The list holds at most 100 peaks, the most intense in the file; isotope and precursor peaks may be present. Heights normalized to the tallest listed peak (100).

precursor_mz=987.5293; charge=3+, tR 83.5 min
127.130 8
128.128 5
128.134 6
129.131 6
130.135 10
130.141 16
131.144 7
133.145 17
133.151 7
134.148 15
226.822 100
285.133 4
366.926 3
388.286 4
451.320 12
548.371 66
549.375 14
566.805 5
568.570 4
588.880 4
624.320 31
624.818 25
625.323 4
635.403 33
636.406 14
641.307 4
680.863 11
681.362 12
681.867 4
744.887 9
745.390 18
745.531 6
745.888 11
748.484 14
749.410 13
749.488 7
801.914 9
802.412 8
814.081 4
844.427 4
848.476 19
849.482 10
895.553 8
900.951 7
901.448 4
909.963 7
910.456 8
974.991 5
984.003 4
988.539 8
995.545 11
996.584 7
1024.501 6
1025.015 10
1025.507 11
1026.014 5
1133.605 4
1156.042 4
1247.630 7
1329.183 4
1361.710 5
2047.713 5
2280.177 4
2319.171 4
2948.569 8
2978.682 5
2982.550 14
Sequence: [+304.2071]-TTGGGAVFHDLQNTNFTFLSPK[+304.2071] (near certain)
Modifications: a TMTpro tag on the N-terminus and a TMTpro tag on K22 | Chemical formula: C122[13C]14H208N30[15N]4O39 | Calculated monoisotopic mass: 2959.5689 Da | Precursor error: -1.0 ppm | Intensity explained: 63% | Bonds covered: 13 of 21 | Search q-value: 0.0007 | Protein match: Lipoate-protein ligase A (lplA, P60809) | Position in protein: 72-93 | Neutral mass: 2959.566 Da | Residues the ladder does not order: T1-A6, T14-T17
Interpreted peaks: 127.13 reporter; 128.13 reporter; 128.13 reporter; 129.13 reporter; 130.14 reporter; 130.14 reporter; 131.14 reporter; 133.15 reporter; 133.15 reporter; 134.15 reporter; 285.13 int(FH); 451.32 y1; 548.37 y2; 549.38 y2 M+1; 566.81 b9++; 624.32 b10++; 624.82 b10++ M+1; 625.32 b10++ M+2; 635.40 y3; 636.41 y3 M+1; 680.86 b11++; 681.36 b11++ M+1; 681.87 b11++ M+2; 744.89 b12++; 748.48 y4; 749.41 b6; 749.49 y4 M+1; 801.91 b13++; 802.41 b13++ M+1; 848.48 b7; 849.48 b7 M+1; 895.55 y5; 900.95 b15-NH3++; 901.45 b15-NH3++ M+1; 995.55 b8; 1024.50 b17-H2O++; 1133.61 y17-NH3++; 1247.63 b10

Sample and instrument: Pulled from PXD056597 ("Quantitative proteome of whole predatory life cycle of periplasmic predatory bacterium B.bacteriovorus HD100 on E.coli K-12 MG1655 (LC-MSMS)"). Derived from Bdellovibrio bacteriovorus HD100. Conditions of this sample: strain: HD100 and K-12 MG1655; material: cell pellet; genotype: wild type; medium: Ca/HEPES buffer. The digestion used trypsin. Run on Orbitrap Fusion Lumos.